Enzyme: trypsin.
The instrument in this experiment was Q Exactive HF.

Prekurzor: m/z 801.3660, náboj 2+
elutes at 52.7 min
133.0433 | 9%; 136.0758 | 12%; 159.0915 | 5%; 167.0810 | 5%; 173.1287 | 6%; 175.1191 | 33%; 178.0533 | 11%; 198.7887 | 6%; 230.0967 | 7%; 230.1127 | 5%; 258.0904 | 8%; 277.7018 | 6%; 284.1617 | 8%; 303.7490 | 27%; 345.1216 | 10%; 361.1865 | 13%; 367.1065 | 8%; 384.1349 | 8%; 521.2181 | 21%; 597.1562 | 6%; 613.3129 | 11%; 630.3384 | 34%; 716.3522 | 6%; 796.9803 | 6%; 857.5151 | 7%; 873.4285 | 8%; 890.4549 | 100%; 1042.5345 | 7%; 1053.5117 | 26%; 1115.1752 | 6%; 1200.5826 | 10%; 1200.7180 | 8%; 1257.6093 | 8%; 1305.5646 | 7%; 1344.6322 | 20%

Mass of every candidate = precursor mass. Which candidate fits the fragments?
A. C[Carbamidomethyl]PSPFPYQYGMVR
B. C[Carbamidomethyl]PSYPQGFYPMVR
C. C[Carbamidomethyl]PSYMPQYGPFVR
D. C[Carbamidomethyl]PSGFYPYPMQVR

C[Carbamidomethyl]PSGFYPYPMQVR, listed as D. Per candidate, the matched b and y ions number 5 for A, 5 for B, 5 for C and 9 for D.

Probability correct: 0.99
Fragment ions: 175.1191 = y1; 630.3384 = y5; 890.4549 = y7; 1053.5117 = y8; 1200.5826 = y9; 1257.6093 = y10; 1344.6322 = y11; 258.0904 = b2; 345.1216 = b3; 613.3129 = y5-17; 873.4285 = y7-17; 384.1349 = b4-18; 133.0433 = a1; 230.0967 = a2; 136.0758 = imm(Y)